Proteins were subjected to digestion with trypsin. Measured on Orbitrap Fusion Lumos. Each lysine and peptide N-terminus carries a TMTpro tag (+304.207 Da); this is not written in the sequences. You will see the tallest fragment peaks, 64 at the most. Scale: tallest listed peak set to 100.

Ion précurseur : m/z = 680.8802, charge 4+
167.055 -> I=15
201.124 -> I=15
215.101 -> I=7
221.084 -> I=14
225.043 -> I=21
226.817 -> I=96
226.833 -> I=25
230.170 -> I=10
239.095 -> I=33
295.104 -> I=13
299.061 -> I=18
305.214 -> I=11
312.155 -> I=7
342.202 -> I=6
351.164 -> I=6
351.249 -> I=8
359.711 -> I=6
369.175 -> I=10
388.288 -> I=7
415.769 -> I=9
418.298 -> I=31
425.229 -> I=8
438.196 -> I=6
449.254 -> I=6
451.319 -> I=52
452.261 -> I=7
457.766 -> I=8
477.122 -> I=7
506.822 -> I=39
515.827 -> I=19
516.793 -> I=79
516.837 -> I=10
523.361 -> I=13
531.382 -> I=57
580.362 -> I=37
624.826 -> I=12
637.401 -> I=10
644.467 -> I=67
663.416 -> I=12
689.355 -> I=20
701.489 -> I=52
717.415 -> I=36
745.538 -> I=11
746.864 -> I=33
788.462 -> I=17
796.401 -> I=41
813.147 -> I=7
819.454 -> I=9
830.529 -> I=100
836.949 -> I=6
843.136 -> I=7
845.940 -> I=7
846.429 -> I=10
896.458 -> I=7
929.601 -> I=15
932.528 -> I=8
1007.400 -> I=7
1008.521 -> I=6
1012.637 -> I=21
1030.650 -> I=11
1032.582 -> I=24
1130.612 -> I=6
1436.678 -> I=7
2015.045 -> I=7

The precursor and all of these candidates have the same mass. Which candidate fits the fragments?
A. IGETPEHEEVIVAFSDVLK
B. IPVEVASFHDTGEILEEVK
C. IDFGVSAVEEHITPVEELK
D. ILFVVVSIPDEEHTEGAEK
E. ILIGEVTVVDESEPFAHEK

E, ILIGEVTVVDESEPFAHEK. The counts of b and y ions that match are 3 for A, 2 for B, 2 for C, 4 for D and 19 for E.

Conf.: near certain
Fragment matches: int(VT) at 201.124, int(VD) at 215.101, cleaved tag at 305.214, b1+ at 418.298, y1+ at 451.319, y6++ at 516.793, b2+ at 531.382, y2+ at 580.362, y8++ at 624.826, b3+ at 644.467, y9++ at 689.355, b4+ at 701.489, y3+ at 717.415, y10++ at 746.864, y4+ at 788.462, y11++ at 796.401, b5+ at 830.529, y12++ at 845.940, y13++ at 896.458, b6+ at 929.601, b7-H2O+ at 1012.637, b7+ at 1030.650, y6+ at 1032.582